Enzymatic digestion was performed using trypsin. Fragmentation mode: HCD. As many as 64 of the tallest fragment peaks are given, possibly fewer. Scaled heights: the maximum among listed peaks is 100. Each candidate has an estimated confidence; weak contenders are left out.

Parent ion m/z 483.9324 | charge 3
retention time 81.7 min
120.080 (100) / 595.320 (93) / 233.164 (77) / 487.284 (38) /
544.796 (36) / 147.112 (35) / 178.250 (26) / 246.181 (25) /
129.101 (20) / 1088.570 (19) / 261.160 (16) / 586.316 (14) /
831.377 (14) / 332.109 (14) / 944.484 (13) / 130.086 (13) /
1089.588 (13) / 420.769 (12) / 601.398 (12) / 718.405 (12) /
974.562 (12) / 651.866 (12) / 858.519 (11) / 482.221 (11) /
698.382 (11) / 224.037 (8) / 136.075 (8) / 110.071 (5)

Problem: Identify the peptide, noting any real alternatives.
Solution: FLTN(+0.98)DEKLEIVK (almost certain)

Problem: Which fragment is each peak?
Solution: 147.11 y1; 246.18 y2; 601.40 y5; 858.52 y7; 487.28 y8 2+; 1088.57 y9; 544.80 y9 2+; 595.32 y10 2+; 651.87 y11 2+; 261.16 b2; 129.10 y1-H2O; 130.09 y1-NH3; 420.77 y7-H2O 2+; 586.32 y10-H2O 2+; 831.38 b7-H2O; 944.48 b8-H2O; 233.16 a2; 332.11 int TN(+0.98)D; 120.08 Imm-F

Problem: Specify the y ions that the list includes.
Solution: y1, y2, y5, y7, y8, y9, y10 and y11.

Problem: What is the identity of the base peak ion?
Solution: Peak m/z 120.080 -> Imm-F: the immonium ion of phenylalanine.